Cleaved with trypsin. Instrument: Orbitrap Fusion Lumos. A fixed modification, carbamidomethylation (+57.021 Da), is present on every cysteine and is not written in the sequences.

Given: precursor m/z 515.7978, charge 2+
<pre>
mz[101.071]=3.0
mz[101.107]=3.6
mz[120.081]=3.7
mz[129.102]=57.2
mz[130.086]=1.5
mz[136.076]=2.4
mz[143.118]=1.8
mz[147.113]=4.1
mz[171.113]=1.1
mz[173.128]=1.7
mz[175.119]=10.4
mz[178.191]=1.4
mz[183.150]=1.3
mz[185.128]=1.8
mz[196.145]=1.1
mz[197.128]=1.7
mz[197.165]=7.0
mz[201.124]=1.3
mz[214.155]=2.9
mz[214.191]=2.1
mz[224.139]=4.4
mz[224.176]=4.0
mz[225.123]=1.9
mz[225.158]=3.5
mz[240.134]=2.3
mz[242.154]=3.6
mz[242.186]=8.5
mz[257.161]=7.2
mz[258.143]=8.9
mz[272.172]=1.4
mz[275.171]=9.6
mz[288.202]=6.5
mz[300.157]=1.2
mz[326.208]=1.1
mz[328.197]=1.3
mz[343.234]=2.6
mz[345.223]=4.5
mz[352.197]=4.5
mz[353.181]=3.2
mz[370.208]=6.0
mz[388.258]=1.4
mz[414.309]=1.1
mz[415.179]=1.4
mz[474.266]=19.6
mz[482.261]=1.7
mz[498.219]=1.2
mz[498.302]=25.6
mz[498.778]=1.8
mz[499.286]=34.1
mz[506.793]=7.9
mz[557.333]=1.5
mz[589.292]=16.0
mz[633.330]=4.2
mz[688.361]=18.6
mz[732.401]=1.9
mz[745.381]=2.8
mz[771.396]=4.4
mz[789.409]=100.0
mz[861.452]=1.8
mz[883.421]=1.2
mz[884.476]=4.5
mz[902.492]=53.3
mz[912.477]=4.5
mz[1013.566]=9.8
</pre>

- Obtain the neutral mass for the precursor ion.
  The neutral mass is 1029.581 Da, from (m/z − 1.00728) × 2.

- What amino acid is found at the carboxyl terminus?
  The residue is lysine (K).

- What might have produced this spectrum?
  KITNANELK (95%)

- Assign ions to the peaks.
  101.107 a1, 129.102 y1-H2O, 130.086 y1-NH3, 147.113 y1, 214.191 a2, 224.176 b2-H2O, 225.158 b2-NH3, 242.186 b2, 326.208 b3-NH3, 343.234 b3, 506.793 precursor-H2O++, 688.361 y6, 771.396 b7, 789.409 y7, 884.476 b8, 902.492 y8